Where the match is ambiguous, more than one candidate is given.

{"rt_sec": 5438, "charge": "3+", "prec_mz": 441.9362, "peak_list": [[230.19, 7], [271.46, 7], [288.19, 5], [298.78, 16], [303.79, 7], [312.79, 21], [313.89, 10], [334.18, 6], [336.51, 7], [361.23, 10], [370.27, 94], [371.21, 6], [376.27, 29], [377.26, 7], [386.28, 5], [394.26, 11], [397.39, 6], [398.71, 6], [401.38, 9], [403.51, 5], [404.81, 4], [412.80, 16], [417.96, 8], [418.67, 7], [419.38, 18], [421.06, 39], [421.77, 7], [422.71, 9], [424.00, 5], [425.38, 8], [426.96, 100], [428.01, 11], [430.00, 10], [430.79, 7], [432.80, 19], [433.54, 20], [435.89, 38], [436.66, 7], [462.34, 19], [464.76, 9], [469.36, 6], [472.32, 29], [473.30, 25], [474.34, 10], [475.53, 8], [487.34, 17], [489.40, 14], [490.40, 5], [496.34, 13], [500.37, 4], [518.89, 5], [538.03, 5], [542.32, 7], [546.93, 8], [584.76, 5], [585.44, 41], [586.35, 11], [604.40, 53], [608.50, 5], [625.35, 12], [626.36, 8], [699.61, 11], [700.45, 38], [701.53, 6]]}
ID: (tmt)-GVTHN(deam)IALLR [98%]
Mods: a TMT 6/10/11-plex tag on the N-terminus and deamidation on N5
Chemical formula: C56[13C]4H103N16[15N]O16
Calculated mass: 1322.7873 Da
Precursor mass error: -0.4 ppm
Share of listed intensity explained: 47%
Cleavages seen: 7 of 9
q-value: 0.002
Taxon: Homo sapiens
Stretches of unproven order: G1-V2, L9-R10
Fragment assignments: 288.19 [y2] | 312.79 [b4^2] | 370.27 [b5^2] | 386.28 [b2] | 401.38 [y3] | 417.96 [b6-H2O^2] | 419.38 [y7^2] | 426.96 [b6^2] | 435.89 [parent-H2O^3] | 462.34 [b7^2] | 469.36 [b3-H2O] | 472.32 [y4] | 487.34 [b3] | 585.44 [y5] | 586.35 [y5 M+1] | 700.45 [y6] | 701.53 [y6 M+1]

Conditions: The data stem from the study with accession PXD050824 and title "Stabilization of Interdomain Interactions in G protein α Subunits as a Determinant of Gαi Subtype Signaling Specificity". Sampled organism(s): Homo sapiens. Enzyme: trypsin. The instrument was Orbitrap Fusion, and the fragmentation method was CID. Fragment tolerance: 0.5 m/z.